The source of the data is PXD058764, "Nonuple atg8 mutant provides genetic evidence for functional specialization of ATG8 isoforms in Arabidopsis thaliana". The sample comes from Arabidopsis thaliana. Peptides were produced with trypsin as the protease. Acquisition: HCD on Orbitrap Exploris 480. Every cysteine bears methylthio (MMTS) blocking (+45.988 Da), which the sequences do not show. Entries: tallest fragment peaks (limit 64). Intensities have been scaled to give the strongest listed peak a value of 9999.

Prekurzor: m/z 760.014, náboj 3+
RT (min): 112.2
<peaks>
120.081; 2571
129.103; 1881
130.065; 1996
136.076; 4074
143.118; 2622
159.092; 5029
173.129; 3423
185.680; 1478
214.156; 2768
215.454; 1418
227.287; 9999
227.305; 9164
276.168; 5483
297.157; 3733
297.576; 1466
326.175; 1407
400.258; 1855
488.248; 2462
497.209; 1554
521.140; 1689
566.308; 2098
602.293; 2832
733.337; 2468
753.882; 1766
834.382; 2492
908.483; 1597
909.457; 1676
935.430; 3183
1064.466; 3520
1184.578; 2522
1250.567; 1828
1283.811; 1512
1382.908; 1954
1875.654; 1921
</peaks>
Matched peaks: 276.168 = y2 +TR, 488.248 = y4 +PD, 602.293 = y5 +N, 733.337 = y6 +M, 834.382 = y7 +T, 935.430 = y8 +T, 1064.466 = y9 +E, 143.118 = a2, 297.157 = internal PAQ, 159.092 = imm(W)
Peptide call: GLGEMMPAQLWETTMNPDTR [0.90]
Modified residues: none
Elemental formula: C96H152N26O32S3
Measured neutral mass: 2277.020 Da
Residues whose order the peaks leave open: G1-W11, P17-D18, T19-R20